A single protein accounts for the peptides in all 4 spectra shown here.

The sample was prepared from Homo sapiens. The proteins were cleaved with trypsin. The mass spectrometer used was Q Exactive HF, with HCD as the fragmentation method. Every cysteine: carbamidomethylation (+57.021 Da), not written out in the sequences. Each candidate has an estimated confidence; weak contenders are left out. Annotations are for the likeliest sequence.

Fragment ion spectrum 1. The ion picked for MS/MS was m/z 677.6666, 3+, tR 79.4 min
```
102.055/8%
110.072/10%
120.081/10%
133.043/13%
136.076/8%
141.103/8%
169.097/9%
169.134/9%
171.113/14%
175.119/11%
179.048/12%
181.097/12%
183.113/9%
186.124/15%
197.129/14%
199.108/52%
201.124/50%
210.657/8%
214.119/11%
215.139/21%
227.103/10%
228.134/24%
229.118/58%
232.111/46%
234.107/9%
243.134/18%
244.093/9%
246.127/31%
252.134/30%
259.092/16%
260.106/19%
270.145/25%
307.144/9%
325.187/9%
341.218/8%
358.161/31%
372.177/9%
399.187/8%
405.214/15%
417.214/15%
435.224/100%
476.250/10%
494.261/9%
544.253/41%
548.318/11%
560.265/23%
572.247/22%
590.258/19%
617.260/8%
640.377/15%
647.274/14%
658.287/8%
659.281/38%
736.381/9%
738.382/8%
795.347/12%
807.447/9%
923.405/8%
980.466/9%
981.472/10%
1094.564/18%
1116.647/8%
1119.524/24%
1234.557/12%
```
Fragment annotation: [(307.144, "y2 +CK"), (658.287, "y5 +TYS"), (795.347, "y6 +H"), (923.405, "y7 +Q"), (1119.524, "y9 +PV"), (560.265, "y9(2+)"), (1234.557, "y10 +D"), (229.118, "b2 +VE"), (358.161, "b3 +E"), (201.124, "a2"), (325.187, "int PVQ"), (341.218, "int ILN"), (372.177, "int EEI"), (102.055, "immonium E"), (110.072, "immonium H"), (133.043, "immonium C(cam)"), (136.076, "immonium Y")]
Sequences that fit:
  VEEILNVDPVQHTYSCK [99%]

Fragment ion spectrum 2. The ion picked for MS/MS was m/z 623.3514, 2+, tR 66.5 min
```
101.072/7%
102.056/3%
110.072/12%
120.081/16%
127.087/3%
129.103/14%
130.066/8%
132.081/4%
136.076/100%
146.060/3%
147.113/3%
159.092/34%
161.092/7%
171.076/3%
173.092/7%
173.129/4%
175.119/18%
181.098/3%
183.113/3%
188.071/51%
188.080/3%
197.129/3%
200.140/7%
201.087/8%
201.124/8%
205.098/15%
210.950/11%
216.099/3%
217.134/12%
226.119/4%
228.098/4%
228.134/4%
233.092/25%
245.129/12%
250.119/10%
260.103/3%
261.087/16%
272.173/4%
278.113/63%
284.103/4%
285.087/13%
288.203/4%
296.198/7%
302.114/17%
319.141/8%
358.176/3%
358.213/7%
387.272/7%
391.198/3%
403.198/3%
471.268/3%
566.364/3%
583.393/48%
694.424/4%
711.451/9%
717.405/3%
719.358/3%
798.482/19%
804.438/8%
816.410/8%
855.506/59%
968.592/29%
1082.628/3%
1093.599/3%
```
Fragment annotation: [(175.119, "y1 +R"), (288.203, "y2 +L"), (387.272, "y3 +V"), (583.393, "y5 +PV"), (711.451, "y6 +Q"), (798.482, "y7 +S"), (855.506, "y8 +G"), (968.592, "y9 +L"), (1082.628, "y10 +N"), (278.113, "b2 +YN"), (391.198, "b3 +L"), (566.364, "y5-NH3"), (694.424, "y6-NH3"), (260.103, "b2-H2O"), (261.087, "b2-NH3"), (250.119, "a2"), (197.129, "int PV"), (200.140, "int NL-CO"), (216.099, "int SQ"), (226.119, "int QP"), (228.134, "int NL"), (296.198, "int PVV"), (101.072, "immonium Q"), (136.076, "immonium Y")]
Sequences that fit:
  YNLGSQPVVLR [99%]

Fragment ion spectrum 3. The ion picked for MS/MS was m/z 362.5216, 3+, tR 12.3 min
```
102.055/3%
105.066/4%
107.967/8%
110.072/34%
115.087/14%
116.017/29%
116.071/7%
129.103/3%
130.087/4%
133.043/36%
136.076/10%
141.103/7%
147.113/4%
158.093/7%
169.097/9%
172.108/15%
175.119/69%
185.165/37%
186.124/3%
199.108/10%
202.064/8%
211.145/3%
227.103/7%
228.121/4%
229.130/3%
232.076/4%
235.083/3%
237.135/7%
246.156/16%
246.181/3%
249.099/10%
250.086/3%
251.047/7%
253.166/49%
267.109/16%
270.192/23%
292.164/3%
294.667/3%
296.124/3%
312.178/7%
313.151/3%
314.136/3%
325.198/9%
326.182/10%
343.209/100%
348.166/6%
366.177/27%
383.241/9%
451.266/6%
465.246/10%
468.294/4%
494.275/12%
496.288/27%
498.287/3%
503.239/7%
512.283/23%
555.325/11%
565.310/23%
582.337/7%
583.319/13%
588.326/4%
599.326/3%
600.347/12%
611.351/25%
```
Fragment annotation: [(175.119, "y1 +R"), (246.156, "y2 +A"), (343.209, "y3 +P"), (172.108, "y3(2+)"), (503.239, "y4 +C"), (270.192, "b2 +LR"), (496.288, "b4 +PE"), (583.319, "b5 +S"), (292.164, "b5(2+)"), (158.093, "y1-NH3"), (229.130, "y2-NH3"), (325.198, "y3-H2O"), (326.182, "y3-NH3"), (253.166, "b2-NH3"), (565.310, "b5-H2O"), (468.294, "a4"), (555.325, "a5"), (141.103, "int PA-CO"), (169.097, "int PA"), (199.108, "int PE-CO"), (227.103, "int PE"), (296.124, "int PES-H2O"), (314.136, "int PES"), (102.055, "immonium E"), (133.043, "immonium C(cam)")]
Sequences that fit:
  LRPESCPAR [99%]

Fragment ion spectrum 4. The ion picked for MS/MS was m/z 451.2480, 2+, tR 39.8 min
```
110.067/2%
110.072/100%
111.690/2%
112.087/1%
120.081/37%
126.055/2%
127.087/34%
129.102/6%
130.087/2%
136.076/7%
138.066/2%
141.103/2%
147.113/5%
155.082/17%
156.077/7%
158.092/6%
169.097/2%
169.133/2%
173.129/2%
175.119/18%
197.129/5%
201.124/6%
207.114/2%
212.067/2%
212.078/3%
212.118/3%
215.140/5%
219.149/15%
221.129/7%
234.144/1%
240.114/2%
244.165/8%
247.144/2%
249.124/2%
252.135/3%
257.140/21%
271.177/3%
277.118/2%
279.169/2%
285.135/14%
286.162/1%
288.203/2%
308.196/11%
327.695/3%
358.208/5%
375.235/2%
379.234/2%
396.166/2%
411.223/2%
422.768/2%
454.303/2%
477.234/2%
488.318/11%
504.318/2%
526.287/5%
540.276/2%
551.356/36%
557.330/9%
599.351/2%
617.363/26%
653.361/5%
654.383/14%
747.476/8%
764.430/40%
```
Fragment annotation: [(175.119, "y1 +R"), (288.203, "y2 +L"), (375.235, "y3 +S"), (488.318, "y4 +L"), (617.363, "y5 +E"), (764.430, "y6 +F"), (285.135, "b2 +HF"), (158.092, "y1-NH3"), (271.177, "y2-NH3"), (358.208, "y3-NH3"), (599.351, "y5-H2O"), (396.166, "b3-H2O"), (257.140, "a2"), (173.129, "int LS-CO"), (201.124, "int LS"), (249.124, "int FE-CO"), (277.118, "int FE"), (477.234, "int FELS"), (110.072, "immonium H"), (112.087, "immonium R-NH3"), (120.081, "immonium F")]
Sequences that fit:
  HFELSLR [99%]

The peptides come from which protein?
Agrin (AGRN, O00468).